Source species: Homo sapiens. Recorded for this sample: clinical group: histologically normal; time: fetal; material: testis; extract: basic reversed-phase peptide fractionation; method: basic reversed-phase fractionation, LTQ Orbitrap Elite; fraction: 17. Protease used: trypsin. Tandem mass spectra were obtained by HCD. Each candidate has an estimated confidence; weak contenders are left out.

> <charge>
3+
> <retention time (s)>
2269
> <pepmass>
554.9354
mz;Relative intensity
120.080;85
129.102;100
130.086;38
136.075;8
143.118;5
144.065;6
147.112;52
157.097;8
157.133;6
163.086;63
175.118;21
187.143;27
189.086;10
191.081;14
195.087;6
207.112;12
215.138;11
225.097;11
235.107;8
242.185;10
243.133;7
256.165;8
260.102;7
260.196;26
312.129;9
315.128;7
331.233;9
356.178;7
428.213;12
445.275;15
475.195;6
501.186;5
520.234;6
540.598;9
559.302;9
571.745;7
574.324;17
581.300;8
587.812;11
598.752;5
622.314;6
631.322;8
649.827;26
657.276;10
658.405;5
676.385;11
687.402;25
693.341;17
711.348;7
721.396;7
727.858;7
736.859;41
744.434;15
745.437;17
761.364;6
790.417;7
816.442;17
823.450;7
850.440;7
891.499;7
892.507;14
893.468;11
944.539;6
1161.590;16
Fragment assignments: {"120.080": "Imm-F", "129.102": "y(1)-H2O", "130.086": "y(1)-NH3", "147.112": "y(1)", "163.086": "a(1)", "191.081": "b(1)", "195.087": "internal-HG", "215.138": "internal-EL-CO", "225.097": "internal-SH", "242.185": "y(2)-H2O", "243.133": "internal-EL", "260.102": "b(2)-H2O", "260.196": "y(2)", "312.129": "internal-SSH", "315.128": "internal-ENA", "331.233": "y(3)", "428.213": "internal-LENA", "445.275": "y(4)", "475.195": "internal-GC[Carbamidomethyl]KE", "581.300": "y(10)(2+)", "649.827": "y(11)(2+)", "687.402": "y(6)", "693.341": "y(12)(2+)", "727.858": "y(13)-H2O(2+)", "736.859": "y(13)(2+)", "816.442": "y(7)", "944.539": "y(8)", "1161.590": "y(10)"}
Candidates:
1. [Carbamyl]-FSSHGC[Carbamidomethyl]KELENALK (high, 99%)
Elemental formula: C70H111N21O24S; Mass error: +0.7 ppm; Share of listed intensity explained: 66%; Cleavages seen: 11 of 13; From protein: Complement component C7 (C7, P10643); Residues: 348-361; Species: Homo sapiens; Stretches of unproven order: G5-C6, L9-E10